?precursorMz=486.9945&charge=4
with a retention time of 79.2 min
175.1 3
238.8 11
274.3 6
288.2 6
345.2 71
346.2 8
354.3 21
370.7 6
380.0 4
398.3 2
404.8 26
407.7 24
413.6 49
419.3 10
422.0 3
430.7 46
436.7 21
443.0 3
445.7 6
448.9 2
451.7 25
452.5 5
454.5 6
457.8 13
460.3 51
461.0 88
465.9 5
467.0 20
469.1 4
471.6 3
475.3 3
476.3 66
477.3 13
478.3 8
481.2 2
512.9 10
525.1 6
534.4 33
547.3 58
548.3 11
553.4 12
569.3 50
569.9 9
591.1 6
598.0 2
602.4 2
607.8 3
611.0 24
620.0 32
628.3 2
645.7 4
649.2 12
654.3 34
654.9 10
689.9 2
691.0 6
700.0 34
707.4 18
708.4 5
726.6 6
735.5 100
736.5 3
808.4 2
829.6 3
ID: [TMT6plex]-NHMHFGAITC[Carbamidomethyl]AMGIR (99%)
Modifications: a TMT 6/10/11-plex tag on the N-terminus and carbamidomethylation on C10
Calculated mass: 1943.9484 Da
Precursor mass error: +0.3 ppm
Share of listed intensity explained: 59%
Backbone bonds with an ion: 9 of 14
From protein: FACT complex subunit SPT16 (SUPT16H, Q9Y5B9)
Protein positions: 264-278
Residues the ladder does not order: N1-H2, M3-A7
Explained peaks: {"y1": 175.1, "y2": 288.2, "y3": 345.2, "y4": 476.3, "y4++": 238.8, "y5": 547.3, "y5++": 274.3, "y6": 707.4, "y6++": 354.3, "y7": 808.4, "y7++": 404.8, "b2": 481.2, "b7++": 512.9, "b8++": 569.3, "b9++": 620.0, "b9+++": 413.6, "b10++": 700.0, "b10+++": 467.0, "b11++": 735.5, "b12+++": 534.4, "b13++": 829.6, "b13+++": 553.4, "b9-H2O++": 611.0, "y5 13C": 548.3, "y6 13C": 708.4}

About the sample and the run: The sample originates from Homo sapiens. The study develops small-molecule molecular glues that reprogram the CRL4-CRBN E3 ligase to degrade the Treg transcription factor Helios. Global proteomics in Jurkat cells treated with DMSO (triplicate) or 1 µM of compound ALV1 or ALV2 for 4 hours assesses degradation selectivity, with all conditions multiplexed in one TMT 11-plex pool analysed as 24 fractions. The sample: run type: fraction series; strain: Jurkat; material: cells; health: T-cell acute lymphoblastic leukemia cell line; time: 4 hours; tmt channels: vehicle (DMSO) x3, ALV1 1 µM, ALV2 1 µM; fraction: 23. Digestion protease: trypsin. Note that the data were acquired on Orbitrap Fusion Lumos with CID fragmentation. Low-resolution MS/MS; allow 0.5 m/z on fragment masses.